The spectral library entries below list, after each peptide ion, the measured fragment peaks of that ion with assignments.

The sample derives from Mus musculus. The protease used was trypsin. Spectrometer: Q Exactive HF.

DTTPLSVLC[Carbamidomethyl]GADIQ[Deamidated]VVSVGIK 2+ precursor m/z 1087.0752
159.11 / 3 (internal SV-CO)
175.12 / 9
183.15 / 45 (internal PL-CO)
185.09 / 4
187.11 / 8 (internal SV)
187.14 / 7
199.07 / 13 (b2-H2O)
201.12 / 9 (internal LS)
211.14 / 36 (internal PL)
224.09 / 17
228.14 / 3
228.17 / 3
244.13 / 7 (internal SVG)
254.11 / 3
260.20 / 5 (y2)
270.18 / 4 (internal VGI)
274.12 / 4 (internal LC[Carbamidomethyl])
280.17 / 50 (internal PLS-H2O)
282.11 / 9
282.15 / 3
282.18 / 9
284.12 / 20
294.18 / 10 (internal TPL-H2O)
298.18 / 41 (internal PLS)
300.12 / 22 (b3-H2O)
300.19 / 6 (y3-NH3)
303.80 / 5
312.15 / 4
312.19 / 7 (internal TPL)
317.22 / 35 (y3)
329.22 / 3
351.24 / 10
354.27 / 5
357.17 / 3 (internal GADI)
367.16 / 3
369.25 / 9
371.16 / 14
379.23 / 34
381.21 / 4
394.31 / 3
397.25 / 18
400.18 / 7
404.12 / 9 (internal C[Carbamidomethyl]GAD)
412.32 / 4
416.23 / 3
416.28 / 14 (y4)
442.21 / 3
457.23 / 4 (internal DIQ[Deamidated]V)
468.21 / 12
482.33 / 5
486.22 / 5
503.32 / 61 (y5)
510.33 / 6 (internal PLSVL)
512.27 / 3
517.21 / 11
518.20 / 3
523.33 / 4
565.27 / 4
585.29 / 8
597.29 / 4 (b6-H2O)
602.39 / 42 (y6)
612.37 / 3
615.31 / 8 (b6)
615.41 / 4
616.28 / 4
634.33 / 4
646.25 / 5
652.34 / 4
654.31 / 3
660.34 / 4
678.35 / 10
684.35 / 9
685.31 / 4
696.36 / 7 (b7-H2O)
701.45 / 24 (y7)
745.32 / 13
753.39 / 3
759.33 / 3
798.39 / 4
830.50 / 21 (y8)
844.39 / 10
858.40 / 5
913.43 / 11
914.41 / 5
927.46 / 3
929.02 / 3
943.59 / 28 (y9)
957.47 / 5
1026.51 / 9 (b10-H2O)
1058.61 / 17 (y10)
1129.65 / 4 (y11)
1155.57 / 6
1186.66 / 56 (y12)
1329.67 / 5 (y13-NH3)
1346.69 / 78 (y13)
1408.82 / 4
1459.79 / 100 (y14)
1558.85 / 13 (y15)
1645.87 / 17 (y16)
1993.99 / 4
Conf.: very strong

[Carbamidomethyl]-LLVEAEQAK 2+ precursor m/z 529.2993
84.05 / 2 (immonium E-H2O)
84.08 / 5 (immonium K-NH3)
86.10 / 13 (immonium L/I)
87.06 / 2
98.10 / 5
100.11 / 1
101.07 / 2 (immonium Q)
102.06 / 1 (immonium E)
129.10 / 20 (y1-H2O)
130.09 / 1 (y1-NH3)
143.12 / 100 (a1)
147.11 / 3 (y1)
155.12 / 1
183.08 / 2 (internal EA-H2O)
183.11 / 1
183.19 / 3
185.17 / 2 (internal LV-CO)
197.13 / 1
197.16 / 2
200.10 / 2 (internal QA)
201.09 / 5 (internal EA)
201.12 / 2 (y2-NH3)
211.18 / 9
213.16 / 1 (internal LV)
218.11 / 1
218.15 / 4 (y2)
229.12 / 5 (internal VE)
239.18 / 5
240.10 / 3 (internal EQ-H2O)
242.19 / 9
247.11 / 1
256.20 / 70 (a2)
258.11 / 3 (internal EQ)
284.16 / 1
284.20 / 12 (b2)
300.16 / 5 (internal VEA)
311.13 / 2 (internal AEQ-H2O)
312.12 / 3
328.20 / 6 (y3-H2O)
329.14 / 6 (internal AEQ)
329.18 / 7 (y3-NH3)
330.13 / 2
342.20 / 1 (internal LVE)
346.21 / 6 (y3)
400.18 / 2 (internal AEQA)
411.19 / 1
423.20 / 1
429.20 / 3 (internal VEAE)
440.17 / 1
446.22 / 1
457.24 / 2 (y4-H2O)
458.19 / 1 (internal EAEQ)
475.25 / 5 (y4)
546.29 / 13 (y5)
557.26 / 1
628.29 / 1
657.32 / 3 (y6-H2O)
660.33 / 3
675.33 / 14 (y6)
771.37 / 3
774.40 / 28 (y7)
788.39 / 5
887.48 / 6 (y8)
Conf.: strong

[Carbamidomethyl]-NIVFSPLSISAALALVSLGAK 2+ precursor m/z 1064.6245
147.49 / 1
172.07 / 12 (b1)
183.15 / 2 (internal PL-CO)
185.13 / 1 (internal AL)
198.12 / 2
211.14 / 2 (internal PL)
215.54 / 14
240.13 / 7
257.16 / 100 (a2)
268.13 / 3 (b2-NH3)
275.17 / 2 (y3)
280.17 / 3 (internal SPL-H2O)
285.12 / 3
285.16 / 85 (b2)
298.18 / 3 (internal SPL)
341.18 / 2
367.20 / 9 (b3-NH3)
384.22 / 34 (b3)
388.26 / 2 (y4)
393.25 / 2
396.22 / 3
414.24 / 2
422.54 / 2
475.28 / 9 (y5)
480.28 / 2
509.31 / 2
525.31 / 2
526.30 / 2
527.31 / 2
531.29 / 3 (b4)
574.36 / 3 (y6)
589.86 / 2
596.34 / 4
597.39 / 2
604.34 / 2
615.40 / 3
618.34 / 2
625.93 / 2
640.35 / 2
687.44 / 9 (y7)
735.45 / 2
753.45 / 2
758.48 / 10 (y8)
826.50 / 2
942.60 / 5 (y10)
1100.67 / 16 (y12)
1213.75 / 4 (y13)
1300.77 / 5
1510.92 / 27 (y16)
1516.55 / 3
1597.93 / 3
1598.95 / 5
1599.93 / 3
1745.02 / 6 (y18)
1745.97 / 4
Conf.: strong